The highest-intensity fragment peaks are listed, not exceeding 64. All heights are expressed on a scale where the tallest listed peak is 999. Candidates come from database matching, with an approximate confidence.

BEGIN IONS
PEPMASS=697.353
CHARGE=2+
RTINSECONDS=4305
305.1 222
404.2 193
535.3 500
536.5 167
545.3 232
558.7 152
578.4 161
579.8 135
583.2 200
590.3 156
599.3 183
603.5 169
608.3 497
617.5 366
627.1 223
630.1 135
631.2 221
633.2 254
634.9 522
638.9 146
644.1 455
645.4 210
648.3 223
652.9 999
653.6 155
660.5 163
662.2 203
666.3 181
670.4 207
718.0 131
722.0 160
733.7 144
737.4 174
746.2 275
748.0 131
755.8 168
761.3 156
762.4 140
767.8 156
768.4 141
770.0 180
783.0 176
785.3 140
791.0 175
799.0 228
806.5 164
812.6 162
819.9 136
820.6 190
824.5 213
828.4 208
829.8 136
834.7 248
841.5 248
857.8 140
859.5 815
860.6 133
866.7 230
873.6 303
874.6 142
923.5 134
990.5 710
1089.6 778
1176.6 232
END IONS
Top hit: DINKSSTLMVSGAA - 99%
Theoretical neutral mass: 1392.6919 Da
Intensity explained: 37%
Cleavages seen: 9 of 13
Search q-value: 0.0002
Protein match: Eukaryotic translation initiation factor 3 subunit I (sum1, P79083)
Position in protein: 59-72
Organism: Schizosaccharomyces pombe
Residues whose order the peaks leave open: D1-K4
Fragment annotation: b13^2+ = 652.9, b8 = 859.5, b10 = 1089.6, b9 = 990.5, y6 = 535.3, b12^2+ = 617.5, b8-H2O = 841.5, b11 = 1176.6, y7 = 648.3, y4 = 305.1, b6 = 645.4, y5 = 404.2, y10 = 923.5, b8 isotope = 860.6

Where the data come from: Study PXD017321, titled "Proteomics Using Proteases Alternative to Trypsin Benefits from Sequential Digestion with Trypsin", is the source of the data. The sample was prepared from Schizosaccharomyces pombe OY26. Measured on LTQ Orbitrap Elite (CID). Fragments were measured at unit resolution, so match them within 0.5 m/z.